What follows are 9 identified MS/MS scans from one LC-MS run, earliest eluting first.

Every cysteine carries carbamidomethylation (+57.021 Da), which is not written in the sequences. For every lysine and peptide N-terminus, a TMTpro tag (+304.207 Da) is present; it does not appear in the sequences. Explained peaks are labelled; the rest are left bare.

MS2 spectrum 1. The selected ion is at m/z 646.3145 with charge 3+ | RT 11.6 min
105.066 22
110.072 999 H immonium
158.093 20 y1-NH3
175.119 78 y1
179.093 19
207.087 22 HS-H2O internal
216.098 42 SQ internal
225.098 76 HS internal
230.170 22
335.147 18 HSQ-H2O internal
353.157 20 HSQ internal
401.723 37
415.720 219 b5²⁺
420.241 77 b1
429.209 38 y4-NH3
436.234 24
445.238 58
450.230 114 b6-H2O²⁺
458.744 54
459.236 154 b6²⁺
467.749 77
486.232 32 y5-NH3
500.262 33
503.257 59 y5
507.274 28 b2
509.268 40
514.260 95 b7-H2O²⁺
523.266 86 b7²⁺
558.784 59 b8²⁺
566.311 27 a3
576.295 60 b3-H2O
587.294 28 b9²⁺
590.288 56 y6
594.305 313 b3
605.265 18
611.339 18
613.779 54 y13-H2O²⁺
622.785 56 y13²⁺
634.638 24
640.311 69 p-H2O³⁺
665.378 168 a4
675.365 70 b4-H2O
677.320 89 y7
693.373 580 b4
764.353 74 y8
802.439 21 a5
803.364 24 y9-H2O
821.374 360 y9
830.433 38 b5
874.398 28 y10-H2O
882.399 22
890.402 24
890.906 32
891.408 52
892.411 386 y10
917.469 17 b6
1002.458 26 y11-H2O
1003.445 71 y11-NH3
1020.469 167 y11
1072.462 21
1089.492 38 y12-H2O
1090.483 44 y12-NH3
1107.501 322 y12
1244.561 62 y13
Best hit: DSSVHSQAGSSSGPSSR
Confidence in the match: very strong
PTMs: only the fixed ones; Intensity explained: 90%

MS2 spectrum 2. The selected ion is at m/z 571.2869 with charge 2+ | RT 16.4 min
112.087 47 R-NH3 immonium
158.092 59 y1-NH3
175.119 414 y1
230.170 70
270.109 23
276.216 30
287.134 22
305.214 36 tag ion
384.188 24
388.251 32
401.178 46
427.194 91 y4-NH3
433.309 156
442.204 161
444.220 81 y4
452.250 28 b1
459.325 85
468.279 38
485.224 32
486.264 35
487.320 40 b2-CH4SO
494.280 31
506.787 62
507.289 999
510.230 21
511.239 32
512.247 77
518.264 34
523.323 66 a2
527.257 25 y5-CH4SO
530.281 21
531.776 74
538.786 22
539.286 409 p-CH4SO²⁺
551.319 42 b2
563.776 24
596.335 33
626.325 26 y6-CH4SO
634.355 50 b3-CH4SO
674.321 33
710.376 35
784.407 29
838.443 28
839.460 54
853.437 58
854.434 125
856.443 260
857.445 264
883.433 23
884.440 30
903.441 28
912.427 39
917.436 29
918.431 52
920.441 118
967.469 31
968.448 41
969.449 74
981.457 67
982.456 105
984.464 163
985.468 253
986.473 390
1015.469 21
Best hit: M[Oxidation]VM[Oxidation]PGDR
Confidence in the match: strong
PTMs: oxidation on M1 and oxidation on M3; Intensity explained: 24%
Probable co-eluting peptide: YAGNQER, 2+, precursor 571.30. Ions: b3 596.335, y6 674.321, b4 710.376, b5 838.443

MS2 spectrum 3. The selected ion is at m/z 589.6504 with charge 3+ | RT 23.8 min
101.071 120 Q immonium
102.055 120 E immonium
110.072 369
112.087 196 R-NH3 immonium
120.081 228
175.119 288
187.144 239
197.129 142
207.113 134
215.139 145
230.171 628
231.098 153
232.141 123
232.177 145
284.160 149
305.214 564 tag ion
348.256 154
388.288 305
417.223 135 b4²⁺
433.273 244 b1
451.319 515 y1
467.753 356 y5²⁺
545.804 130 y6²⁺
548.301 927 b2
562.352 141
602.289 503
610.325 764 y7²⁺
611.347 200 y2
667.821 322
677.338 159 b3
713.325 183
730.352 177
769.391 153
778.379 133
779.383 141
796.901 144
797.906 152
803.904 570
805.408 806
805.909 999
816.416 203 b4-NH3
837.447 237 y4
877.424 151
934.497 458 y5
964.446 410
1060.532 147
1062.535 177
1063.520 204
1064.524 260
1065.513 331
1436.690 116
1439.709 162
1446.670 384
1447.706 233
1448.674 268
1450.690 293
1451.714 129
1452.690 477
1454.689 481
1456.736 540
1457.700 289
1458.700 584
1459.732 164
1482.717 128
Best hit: QDERPPECK
Confidence in the match: very strong
PTMs: only the fixed ones; Intensity explained: 28%

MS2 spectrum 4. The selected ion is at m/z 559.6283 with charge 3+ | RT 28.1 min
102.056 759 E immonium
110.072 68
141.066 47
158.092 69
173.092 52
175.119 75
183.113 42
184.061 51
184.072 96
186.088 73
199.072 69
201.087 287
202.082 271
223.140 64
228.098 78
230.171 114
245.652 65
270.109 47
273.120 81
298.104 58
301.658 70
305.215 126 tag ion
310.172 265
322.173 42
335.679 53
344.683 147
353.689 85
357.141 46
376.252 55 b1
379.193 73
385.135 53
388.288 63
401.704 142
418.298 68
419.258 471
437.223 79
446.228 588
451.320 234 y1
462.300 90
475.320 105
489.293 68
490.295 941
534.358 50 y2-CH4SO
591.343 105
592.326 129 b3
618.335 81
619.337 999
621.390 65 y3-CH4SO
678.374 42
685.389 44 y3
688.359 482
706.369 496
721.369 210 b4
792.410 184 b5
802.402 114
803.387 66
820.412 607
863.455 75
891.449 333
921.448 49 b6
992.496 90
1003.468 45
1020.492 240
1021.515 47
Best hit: ASEEAEASM[Oxidation]K
Confidence in the match: strong
PTMs: oxidation on M9; Intensity explained: 18%

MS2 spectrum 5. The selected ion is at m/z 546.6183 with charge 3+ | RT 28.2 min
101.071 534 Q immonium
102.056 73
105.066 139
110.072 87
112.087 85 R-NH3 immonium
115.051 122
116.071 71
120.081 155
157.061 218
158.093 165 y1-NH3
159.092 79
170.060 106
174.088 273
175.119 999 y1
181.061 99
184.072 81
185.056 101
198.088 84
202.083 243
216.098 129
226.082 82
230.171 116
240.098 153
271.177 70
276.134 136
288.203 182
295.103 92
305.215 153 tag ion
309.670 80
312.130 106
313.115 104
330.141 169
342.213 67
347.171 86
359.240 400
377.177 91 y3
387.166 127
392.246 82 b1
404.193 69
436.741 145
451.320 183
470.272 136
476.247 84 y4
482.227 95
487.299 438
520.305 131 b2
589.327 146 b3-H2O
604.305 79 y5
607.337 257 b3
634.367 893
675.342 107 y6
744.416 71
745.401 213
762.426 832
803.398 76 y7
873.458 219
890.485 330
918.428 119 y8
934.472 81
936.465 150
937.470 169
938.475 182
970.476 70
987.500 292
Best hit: SQSIDQAQVSDR
Confidence in the match: very strong
PTMs: only the fixed ones; Intensity explained: 27%

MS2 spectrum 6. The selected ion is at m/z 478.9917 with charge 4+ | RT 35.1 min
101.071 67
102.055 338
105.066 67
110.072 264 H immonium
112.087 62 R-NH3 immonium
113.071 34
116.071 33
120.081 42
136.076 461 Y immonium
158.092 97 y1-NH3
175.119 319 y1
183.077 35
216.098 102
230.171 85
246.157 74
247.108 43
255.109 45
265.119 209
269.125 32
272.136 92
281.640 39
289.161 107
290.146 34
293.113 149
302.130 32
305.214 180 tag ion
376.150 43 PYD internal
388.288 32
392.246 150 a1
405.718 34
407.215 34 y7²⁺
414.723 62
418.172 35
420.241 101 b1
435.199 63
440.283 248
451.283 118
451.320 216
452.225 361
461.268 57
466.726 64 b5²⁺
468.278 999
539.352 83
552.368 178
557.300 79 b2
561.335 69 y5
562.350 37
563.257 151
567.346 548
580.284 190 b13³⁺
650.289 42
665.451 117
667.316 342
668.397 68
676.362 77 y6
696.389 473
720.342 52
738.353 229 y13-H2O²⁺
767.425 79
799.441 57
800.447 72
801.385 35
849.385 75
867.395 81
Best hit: DHPYDPAHDSVLSR
Confidence in the match: very strong
PTMs: only the fixed ones; Intensity explained: 28%
Probable co-eluting peptide: YVEASQYNR, 3+, precursor 478.58. Ions: y2 289.161, y3 452.225, b2 567.346, y5 667.316, b3 696.389, b4 767.425, y7 867.395

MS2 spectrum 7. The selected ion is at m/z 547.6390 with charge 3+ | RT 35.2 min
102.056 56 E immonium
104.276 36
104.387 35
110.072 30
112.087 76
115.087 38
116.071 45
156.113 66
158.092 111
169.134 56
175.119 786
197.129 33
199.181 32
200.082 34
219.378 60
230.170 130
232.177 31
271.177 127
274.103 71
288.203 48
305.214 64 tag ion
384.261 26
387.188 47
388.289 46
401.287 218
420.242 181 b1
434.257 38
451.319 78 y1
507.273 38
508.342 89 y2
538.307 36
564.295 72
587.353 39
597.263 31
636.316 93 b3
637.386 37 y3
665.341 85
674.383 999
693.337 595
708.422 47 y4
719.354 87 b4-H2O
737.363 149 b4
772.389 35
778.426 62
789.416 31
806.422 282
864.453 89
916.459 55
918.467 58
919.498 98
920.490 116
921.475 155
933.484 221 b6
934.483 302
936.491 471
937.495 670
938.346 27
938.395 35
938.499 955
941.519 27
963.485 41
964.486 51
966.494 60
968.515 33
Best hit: DTDTPVAEGK
Confidence in the match: strong
PTMs: only the fixed ones; Intensity explained: 12%

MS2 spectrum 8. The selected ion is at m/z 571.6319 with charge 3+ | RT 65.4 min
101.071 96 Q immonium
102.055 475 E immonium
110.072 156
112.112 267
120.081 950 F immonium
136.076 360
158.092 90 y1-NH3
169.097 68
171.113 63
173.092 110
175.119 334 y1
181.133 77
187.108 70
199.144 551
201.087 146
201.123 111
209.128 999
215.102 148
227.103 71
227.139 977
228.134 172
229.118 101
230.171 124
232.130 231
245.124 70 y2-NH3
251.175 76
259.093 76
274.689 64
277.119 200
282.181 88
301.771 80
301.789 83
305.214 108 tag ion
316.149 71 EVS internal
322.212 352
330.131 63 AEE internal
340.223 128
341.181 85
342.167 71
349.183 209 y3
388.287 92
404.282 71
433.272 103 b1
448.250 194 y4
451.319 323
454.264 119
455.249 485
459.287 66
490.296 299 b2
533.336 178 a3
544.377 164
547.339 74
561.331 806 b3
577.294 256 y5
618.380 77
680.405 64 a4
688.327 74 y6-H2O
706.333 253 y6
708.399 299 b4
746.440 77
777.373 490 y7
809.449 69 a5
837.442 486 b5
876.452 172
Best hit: QGAFEVAEEVSSR
Confidence in the match: very strong
PTMs: only the fixed ones; Intensity explained: 44%

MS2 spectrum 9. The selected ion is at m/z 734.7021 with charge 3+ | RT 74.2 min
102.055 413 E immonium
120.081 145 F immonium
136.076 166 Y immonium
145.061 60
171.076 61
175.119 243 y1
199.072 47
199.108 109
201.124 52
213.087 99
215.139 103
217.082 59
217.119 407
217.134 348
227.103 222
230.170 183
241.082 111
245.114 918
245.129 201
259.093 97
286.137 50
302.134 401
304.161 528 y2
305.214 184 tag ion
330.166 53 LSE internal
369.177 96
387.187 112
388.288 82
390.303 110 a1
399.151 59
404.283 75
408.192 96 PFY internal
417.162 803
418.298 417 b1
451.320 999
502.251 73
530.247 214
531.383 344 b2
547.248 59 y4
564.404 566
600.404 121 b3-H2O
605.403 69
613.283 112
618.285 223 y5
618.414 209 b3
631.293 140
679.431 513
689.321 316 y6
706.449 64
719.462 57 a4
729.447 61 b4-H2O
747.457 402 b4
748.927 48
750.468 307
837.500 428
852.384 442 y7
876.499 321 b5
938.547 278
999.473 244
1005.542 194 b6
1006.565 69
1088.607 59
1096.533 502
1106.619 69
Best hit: ILSEEETPFYAAQDER
Confidence in the match: very strong
PTMs: only the fixed ones; Intensity explained: 35%

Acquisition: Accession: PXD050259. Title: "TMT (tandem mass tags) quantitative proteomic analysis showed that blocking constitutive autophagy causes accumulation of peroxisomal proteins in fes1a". This sample is of Arabidopsis thaliana origin. The sample: material: seedlings; medium: MS solid medium. Cleaved with trypsin. Acquisition: HCD on Q Exactive HF.